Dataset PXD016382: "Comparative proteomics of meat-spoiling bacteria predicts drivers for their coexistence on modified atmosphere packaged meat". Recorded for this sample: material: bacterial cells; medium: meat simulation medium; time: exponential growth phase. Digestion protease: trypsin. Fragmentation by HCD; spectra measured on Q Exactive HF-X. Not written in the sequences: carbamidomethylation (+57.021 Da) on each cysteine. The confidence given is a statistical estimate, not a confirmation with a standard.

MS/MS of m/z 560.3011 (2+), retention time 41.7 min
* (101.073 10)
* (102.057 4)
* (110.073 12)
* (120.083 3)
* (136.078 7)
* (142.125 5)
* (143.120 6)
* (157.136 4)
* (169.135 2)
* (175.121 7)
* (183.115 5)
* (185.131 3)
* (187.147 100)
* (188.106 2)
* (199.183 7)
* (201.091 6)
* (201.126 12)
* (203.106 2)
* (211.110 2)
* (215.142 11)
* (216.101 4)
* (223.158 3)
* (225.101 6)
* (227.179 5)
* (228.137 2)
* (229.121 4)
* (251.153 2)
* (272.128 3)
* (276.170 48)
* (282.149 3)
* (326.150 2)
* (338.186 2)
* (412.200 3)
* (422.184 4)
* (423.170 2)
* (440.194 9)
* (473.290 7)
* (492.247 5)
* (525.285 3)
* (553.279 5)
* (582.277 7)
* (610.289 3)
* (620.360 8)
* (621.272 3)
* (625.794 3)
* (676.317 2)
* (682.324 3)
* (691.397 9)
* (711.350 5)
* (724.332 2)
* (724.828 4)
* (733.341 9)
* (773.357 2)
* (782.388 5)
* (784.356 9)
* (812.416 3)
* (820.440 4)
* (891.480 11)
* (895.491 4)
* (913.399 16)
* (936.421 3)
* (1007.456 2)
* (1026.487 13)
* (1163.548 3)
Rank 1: EVAEAFGIQR
Assignment confidence: 0.99
PTMs: none
Formula: C49H78N14O16
Monoisotopic mass: 1118.5720 Da
Error: +13.9 ppm
Matched intensity: 18%
Backbone bonds with an ion: 6 of 9
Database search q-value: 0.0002
Protein: DNA translocase FtsK (RAK27_14605, A0AAW9JSU8)
Location: 33-42
Neutral mass: 1118.588 Da
Order not shown by the fragments: E1-V2, G7-Q9
Identified fragments: 175.121 is y1, 473.290 is y4, 620.360 is y5, 691.397 is y6, 820.440 is y7, 891.480 is y8, 229.121 is b2, 211.110 is b2-H2O, 282.149 is b3-H2O, 102.057 is a1, 201.126 is a2, 101.073 is imm. Q, 120.083 is imm. F